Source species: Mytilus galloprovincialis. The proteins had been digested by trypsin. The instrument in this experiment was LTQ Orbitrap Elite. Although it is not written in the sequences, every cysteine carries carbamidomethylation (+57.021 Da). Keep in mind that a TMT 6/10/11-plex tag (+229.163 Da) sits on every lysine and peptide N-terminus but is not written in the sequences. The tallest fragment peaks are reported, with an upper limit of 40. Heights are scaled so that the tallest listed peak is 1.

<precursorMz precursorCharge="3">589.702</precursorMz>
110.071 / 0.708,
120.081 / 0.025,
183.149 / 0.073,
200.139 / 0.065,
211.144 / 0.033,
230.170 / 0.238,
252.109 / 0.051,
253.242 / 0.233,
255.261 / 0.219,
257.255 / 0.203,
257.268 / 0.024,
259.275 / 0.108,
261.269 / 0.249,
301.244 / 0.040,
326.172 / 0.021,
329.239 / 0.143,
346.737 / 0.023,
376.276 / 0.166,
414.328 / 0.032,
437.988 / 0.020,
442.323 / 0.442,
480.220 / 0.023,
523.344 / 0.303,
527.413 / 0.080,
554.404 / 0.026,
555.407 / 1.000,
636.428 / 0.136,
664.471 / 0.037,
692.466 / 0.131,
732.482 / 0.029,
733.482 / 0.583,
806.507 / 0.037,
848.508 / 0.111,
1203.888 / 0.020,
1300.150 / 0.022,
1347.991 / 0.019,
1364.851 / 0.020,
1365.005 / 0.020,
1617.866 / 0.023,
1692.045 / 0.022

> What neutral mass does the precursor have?
The m/z less the proton mass (1.00728), all multiplied by 3, is 1766.084 Da.

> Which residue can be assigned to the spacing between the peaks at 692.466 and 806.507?
The gap comes to 114.041. The residue that fits is asparagine (N), residue mass 114.043.

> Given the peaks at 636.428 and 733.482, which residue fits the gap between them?
The residue matching the gap of 97.054 is proline (P), residue mass 97.053.

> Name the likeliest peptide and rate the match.
VLLHNIDPLFK
Conf.: 0.99

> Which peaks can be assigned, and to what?
110.071  immonium H
120.081  immonium F
183.149  int PL-CO
211.144  int PL
230.170  tag ion
252.109  int HN
301.244  a1
326.172  int IDP
329.239  b1
346.737  b4++
376.276  y1
414.328  a2
442.323  b2
480.220  int HNID
523.344  y2
527.413  a3
555.407  b3
636.428  y3
664.471  a4
692.466  b4
733.482  y4
806.507  b5
848.508  y5

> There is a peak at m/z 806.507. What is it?
The signal at m/z 806.507 corresponds to b5, namely the first 5 residues (VLLHN), charge 1+.